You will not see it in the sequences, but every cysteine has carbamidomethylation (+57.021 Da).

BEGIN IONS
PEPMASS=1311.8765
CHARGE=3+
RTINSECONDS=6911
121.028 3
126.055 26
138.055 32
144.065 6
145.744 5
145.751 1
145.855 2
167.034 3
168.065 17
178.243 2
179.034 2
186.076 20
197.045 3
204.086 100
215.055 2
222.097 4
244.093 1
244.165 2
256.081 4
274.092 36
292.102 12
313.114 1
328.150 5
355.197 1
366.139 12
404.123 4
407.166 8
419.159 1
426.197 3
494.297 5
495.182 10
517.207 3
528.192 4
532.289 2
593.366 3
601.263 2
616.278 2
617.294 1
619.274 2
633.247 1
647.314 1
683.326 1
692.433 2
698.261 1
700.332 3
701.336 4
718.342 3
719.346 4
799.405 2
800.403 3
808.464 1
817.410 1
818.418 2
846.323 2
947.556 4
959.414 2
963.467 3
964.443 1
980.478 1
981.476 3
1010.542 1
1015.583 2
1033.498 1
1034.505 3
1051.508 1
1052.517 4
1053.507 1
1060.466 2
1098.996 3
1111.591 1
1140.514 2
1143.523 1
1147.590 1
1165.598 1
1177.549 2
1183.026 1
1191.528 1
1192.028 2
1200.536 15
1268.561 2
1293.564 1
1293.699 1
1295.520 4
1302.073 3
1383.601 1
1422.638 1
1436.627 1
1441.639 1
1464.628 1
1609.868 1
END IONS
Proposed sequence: DQCIVDDITYNVNDTFHK plus an N-glycan near 1737 Da; its composition is open 90%
Neutral mass: 3932.608 Da
Identified fragments: 138.055 HexNAc fragment | 144.065 HexNAc fragment | 168.065 HexNAc-2H2O | 186.076 HexNAc-H2O | 204.086 HexNAc | 244.093 b2+ | 366.139 HexHexNAc | 404.123 b3+ | 517.207 b4+ | 528.192 Hex2HexNAc | 532.289 y4+ | 616.278 b5+ | 647.314 y5+ | 846.323 b7+ | 959.414 b8+ | 1060.466 b9+ | 1098.996 Y0++ | 1200.536 Y1++ | 1302.073 Y2++ | 1436.627 b12+

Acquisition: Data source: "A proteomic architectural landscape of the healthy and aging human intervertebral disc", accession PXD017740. The biological source of the sample is Homo sapiens. Sample details: material: intervertebral disc; extract: 4M guanidine hydrochloride extract, tryptic peptides; fraction: high pH reversed-phase fraction 2. Proteins were proteolysed with trypsin. How were the spectra acquired? On Orbitrap Fusion Lumos, using HCD.